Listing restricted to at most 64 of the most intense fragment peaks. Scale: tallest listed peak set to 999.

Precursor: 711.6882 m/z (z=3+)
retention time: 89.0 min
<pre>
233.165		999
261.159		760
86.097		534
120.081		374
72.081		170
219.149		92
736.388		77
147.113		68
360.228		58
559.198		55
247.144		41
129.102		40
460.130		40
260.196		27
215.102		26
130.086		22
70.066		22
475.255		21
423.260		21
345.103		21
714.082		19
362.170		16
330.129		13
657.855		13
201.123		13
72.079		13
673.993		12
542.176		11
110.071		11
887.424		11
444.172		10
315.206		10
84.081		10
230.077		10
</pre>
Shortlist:
1) LFVDDNDVTIAGHPSEYLK | 90%
Elemental formula: C96H145N23O32; Intensity explained: 97%; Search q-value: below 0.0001; Neutral mass: 2132.043 Da; Residues whose order the peaks leave open: D5-D7, V8-H13, P14-E16
Labelled peaks:
  70.066 Imm-P
  72.081 Imm-V
  84.081 Imm-K-NH3
  86.097 Imm-L/I
  110.071 Imm-H
  120.081 Imm-F
  129.102 y1-H2O
  130.086 y1-NH3
  147.113 y1
  201.123 internal-VT
  215.102 internal-VD
  219.149 internal-FV-CO
  230.077 internal-DN
  233.165 a2
  247.144 internal-FV
  260.196 y2
  261.159 b2
  330.129 internal-VDD
  345.103 internal-DDN
  360.228 b3
  362.170 internal-FVD
  423.260 y3
  444.172 internal-VDDN
  460.130 internal-DDND
  475.255 b4
  657.855 y12 2+
  673.993 y18 3+
  736.388 y6
  887.424 y16 2+

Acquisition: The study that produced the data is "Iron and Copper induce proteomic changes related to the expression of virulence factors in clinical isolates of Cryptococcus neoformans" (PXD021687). The sample under study is from Cryptococcus neoformans VNI. Sample conditions: strain: clinical isolate 2807 (VNI); material: cytoplasmic protein extract of yeast cells; medium: minimal medium. Proteolysis: trypsin. Measured on Q Exactive HF.